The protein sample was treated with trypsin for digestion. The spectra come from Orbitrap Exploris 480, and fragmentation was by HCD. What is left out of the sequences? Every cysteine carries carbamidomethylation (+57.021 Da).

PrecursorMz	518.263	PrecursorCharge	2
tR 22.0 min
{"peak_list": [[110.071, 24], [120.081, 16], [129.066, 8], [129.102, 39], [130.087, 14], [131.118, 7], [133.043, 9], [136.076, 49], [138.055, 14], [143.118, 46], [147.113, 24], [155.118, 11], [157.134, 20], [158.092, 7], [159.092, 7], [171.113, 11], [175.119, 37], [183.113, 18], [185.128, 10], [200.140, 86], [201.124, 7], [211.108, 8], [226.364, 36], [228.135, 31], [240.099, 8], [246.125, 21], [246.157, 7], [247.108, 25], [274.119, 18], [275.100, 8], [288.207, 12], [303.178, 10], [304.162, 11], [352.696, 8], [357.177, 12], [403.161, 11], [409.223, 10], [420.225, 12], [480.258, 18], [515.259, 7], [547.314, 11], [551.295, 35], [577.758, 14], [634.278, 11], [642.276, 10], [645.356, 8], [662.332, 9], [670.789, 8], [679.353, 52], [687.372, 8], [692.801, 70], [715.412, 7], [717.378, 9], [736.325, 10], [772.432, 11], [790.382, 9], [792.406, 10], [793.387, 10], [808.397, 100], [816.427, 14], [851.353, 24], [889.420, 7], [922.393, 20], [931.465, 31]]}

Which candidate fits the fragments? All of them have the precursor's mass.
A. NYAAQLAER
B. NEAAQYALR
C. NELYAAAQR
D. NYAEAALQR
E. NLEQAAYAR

Choice E (NLEQAAYAR).

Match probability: 99%
Fragment matches: y7 = 808.397 | a2 = 200.140 | y6 = 679.353 | imm. Y = 136.076 | y1 = 175.119 | y5 = 551.295 | b2 = 228.135 | y4 = 480.258 | b3 = 357.177 | y3 = 409.223 | y6-NH3 = 662.332 | b7 = 790.382 | b2-NH3 = 211.108 | y1-NH3 = 158.092 | y2 = 246.157